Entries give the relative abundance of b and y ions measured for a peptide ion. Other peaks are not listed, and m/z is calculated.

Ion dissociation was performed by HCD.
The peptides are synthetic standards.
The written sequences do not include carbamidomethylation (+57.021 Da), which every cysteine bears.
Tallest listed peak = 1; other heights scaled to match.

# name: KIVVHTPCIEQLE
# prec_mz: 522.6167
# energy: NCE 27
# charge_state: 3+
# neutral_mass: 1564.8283
148.060 : 0.82 (y(1))
242.186 : 0.02 (b(2))
261.145 : 0.32 (y(2))
341.255 : 0.02 (b(3))
440.323 : 0.03 (b(4))
468.260 : 0.11 (b(8)^2)
524.802 : 0.25 (b(9)^2)
577.382 : 0.04 (b(5))
589.324 : 0.45 (b(10)^2)
653.353 : 1.00 (b(11)^2)
678.430 : 0.05 (b(6))
709.895 : 0.24 (b(12)^2)
935.513 : 0.02 (b(8))
1048.597 : 0.02 (b(9))
1177.640 : 0.04 (b(10))

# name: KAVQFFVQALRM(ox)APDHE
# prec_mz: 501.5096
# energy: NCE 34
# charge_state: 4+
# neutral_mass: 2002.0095
148.060 : 0.16 (y(1))
200.139 : 0.07 (b(2))
214.137 : 0.03 (b(4)^2)
249.103 : 0.02 (y(4)^2)
285.119 : 0.43 (y(2))
287.671 : 0.02 (b(5)^2)
299.208 : 0.10 (b(3))
361.205 : 0.04 (b(6)^2)
400.146 : 0.05 (y(3))
427.266 : 0.36 (b(4))
428.212 : 0.02 (y(11)^3)
436.190 : 0.04 (y(7)^2)
492.732 : 0.10 (y(8)^2)
497.199 : 0.21 (y(4))
528.251 : 0.54 (y(9)^2)
574.335 : 0.92 (b(5))
592.280 : 1.00 (y(10)^2)
619.326 : 0.02 (b(16)^3)
641.814 : 0.73 (y(11)^2)
715.348 : 0.16 (y(12)^2)
721.403 : 0.42 (b(6))
788.882 : 0.02 (y(13)^2)
820.472 : 0.06 (b(7))
871.373 : 0.01 (y(7))
984.457 : 0.02 (y(8))
1055.494 : 0.02 (y(9))

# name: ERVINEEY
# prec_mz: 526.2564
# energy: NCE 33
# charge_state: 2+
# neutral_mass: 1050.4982
182.081 : 1.00 (y(1))
286.151 : 0.07 (b(2))
306.677 : 0.03 (b(5)^2)
311.124 : 0.02 (y(2))
371.198 : 0.05 (b(6)^2)
385.219 : 0.09 (b(3))
498.303 : 0.27 (b(4))
612.346 : 0.48 (b(5))
741.389 : 0.97 (b(6))
870.432 : 0.88 (b(7))

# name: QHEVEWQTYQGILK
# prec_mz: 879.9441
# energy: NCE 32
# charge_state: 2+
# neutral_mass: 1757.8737
147.113 : 0.53 (y(1))
260.197 : 0.84 (y(2))
266.125 : 0.76 (b(2))
373.281 : 0.13 (y(3))
395.167 : 0.80 (b(3))
430.302 : 0.73 (y(4))
494.236 : 0.13 (b(4))
519.736 : 0.09 (b(8)^2)
558.361 : 0.40 (y(5))
623.278 : 0.18 (b(5))
721.424 : 0.40 (y(6))
809.358 : 0.18 (b(6))
815.915 : 0.29 (y(13)^2)
822.472 : 0.73 (y(7))
937.416 : 0.11 (b(7))
950.531 : 0.51 (y(8))
1038.464 : 0.11 (b(8))
1136.610 : 1.00 (y(9))
1201.527 : 0.09 (b(9))
1265.652 : 0.78 (y(10))
1364.721 : 0.62 (y(11))
1386.607 : 0.09 (b(11))
1493.763 : 0.56 (y(12))

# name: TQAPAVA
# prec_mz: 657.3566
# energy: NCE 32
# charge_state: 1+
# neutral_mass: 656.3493
189.123 : 0.18 (y(2))
230.114 : 0.51 (b(2))
260.160 : 0.05 (y(3))
301.151 : 0.33 (b(3))
357.213 : 1.00 (y(4))
398.203 : 0.04 (b(4))
428.250 : 0.27 (y(5))
469.241 : 0.10 (b(5))
568.309 : 0.10 (b(6))

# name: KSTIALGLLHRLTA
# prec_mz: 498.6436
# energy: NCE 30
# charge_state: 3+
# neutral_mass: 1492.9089
299.177 : 0.38 (y(5)^2)
355.719 : 0.18 (y(6)^2)
412.261 : 0.10 (y(7)^2)
440.772 : 0.15 (y(8)^2)
460.288 : 0.29 (y(4))
497.314 : 0.16 (y(9)^2)
501.303 : 0.16 (b(5))
532.832 : 0.25 (y(10)^2)
597.347 : 1.00 (y(5))
639.898 : 0.25 (y(12)^2)
671.409 : 0.29 (b(7))
683.414 : 0.65 (y(13)^2)
710.431 : 0.47 (y(6))
784.493 : 0.25 (b(8))
823.515 : 0.07 (y(7))
880.536 : 0.46 (y(8))
993.620 : 0.18 (y(9))
1064.657 : 0.12 (y(10))

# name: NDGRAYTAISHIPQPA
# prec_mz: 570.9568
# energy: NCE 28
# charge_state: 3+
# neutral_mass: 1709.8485
187.108 : 1.00 (y(2))
230.077 : 0.01 (b(2))
412.219 : 0.03 (y(4))
525.254 : 0.01 (b(10)^2)
593.784 : 0.40 (b(11)^2)
650.326 : 0.63 (b(12)^2)
677.300 : 0.01 (b(6))
698.852 : 0.07 (b(13)^2)
741.397 : 0.01 (y(14)^2)
749.394 : 0.08 (y(7))
762.881 : 0.77 (b(14)^2)
778.348 : 0.02 (b(7))
849.385 : 0.04 (b(8))
962.469 : 0.03 (b(9))
1049.501 : 0.06 (b(10))
1186.560 : 0.03 (b(11))
1299.644 : 0.04 (b(12))

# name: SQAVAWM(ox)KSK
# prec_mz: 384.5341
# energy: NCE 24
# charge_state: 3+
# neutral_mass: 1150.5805
147.113 : 0.04 (y(1))
216.098 : 0.52 (b(2))
234.145 : 0.07 (y(2))
287.135 : 0.09 (b(3))
348.181 : 0.12 (y(5)^2)
362.240 : 0.09 (y(3))
383.699 : 0.56 (y(6)^2)
386.203 : 0.02 (b(4))
433.234 : 0.28 (y(7)^2)
468.752 : 1.00 (y(8)^2)
509.275 : 0.21 (y(4))
532.781 : 0.03 (y(9)^2)
695.354 : 0.30 (y(5))
766.392 : 0.65 (y(6))
865.460 : 0.03 (y(7))

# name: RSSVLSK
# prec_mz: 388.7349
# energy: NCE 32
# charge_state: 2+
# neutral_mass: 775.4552
147.113 : 0.62 (y(1))
234.145 : 0.50 (y(2))
244.140 : 0.04 (b(2))
272.166 : 0.04 (b(5)^2)
331.172 : 0.16 (b(3))
347.229 : 0.06 (y(3))
430.241 : 1.00 (b(4))
543.325 : 0.85 (b(5))
620.361 : 0.02 (y(6))
630.357 : 0.32 (b(6))

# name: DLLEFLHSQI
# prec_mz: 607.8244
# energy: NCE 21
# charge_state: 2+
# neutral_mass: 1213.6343
132.102 : 0.17 (y(1))
229.118 : 1.00 (b(2))
260.160 : 0.02 (y(2))
342.202 : 0.57 (b(3))
347.193 : 0.07 (y(3))
471.245 : 0.31 (b(4))
478.248 : 0.02 (b(8)^2)
484.251 : 0.26 (y(4))
493.769 : 0.61 (y(8)^2)
542.277 : 0.28 (b(9)^2)
550.311 : 0.03 (y(9)^2)
597.336 : 0.25 (y(5))
618.313 : 0.13 (b(5))
731.397 : 0.10 (b(6))
744.404 : 0.55 (y(6))
868.456 : 0.08 (b(7))
873.446 : 0.95 (y(7))
955.488 : 0.04 (b(8))
986.531 : 0.67 (y(8))
1083.547 : 0.25 (b(9))

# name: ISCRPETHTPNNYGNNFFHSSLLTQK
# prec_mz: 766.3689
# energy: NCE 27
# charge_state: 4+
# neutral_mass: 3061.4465
147.113 : 0.23 (y(1))
201.123 : 0.08 (b(2))
275.171 : 0.08 (y(2))
376.219 : 0.15 (y(3))
457.259 : 0.15 (y(8)^2)
491.232 : 0.31 (b(8)^2)
541.756 : 1.00 (b(9)^2)
660.990 : 0.62 (y(17)^3)
689.419 : 0.08 (y(6))
694.673 : 0.15 (y(18)^3)
743.350 : 0.54 (b(6))
746.881 : 0.08 (y(13)^2)
776.451 : 0.38 (y(7))
844.398 : 0.15 (b(7))
858.724 : 0.08 (b(22)^3)
913.510 : 0.31 (y(8))
928.411 : 0.23 (b(16)^2)
942.455 : 0.08 (y(16)^2)
981.457 : 0.15 (b(8))
990.982 : 0.92 (y(17)^2)
1001.945 : 0.08 (b(17)^2)
1041.506 : 0.08 (y(18)^2)
1060.579 : 0.15 (y(9))
1075.479 : 0.08 (b(18)^2)
1082.505 : 0.38 (b(9))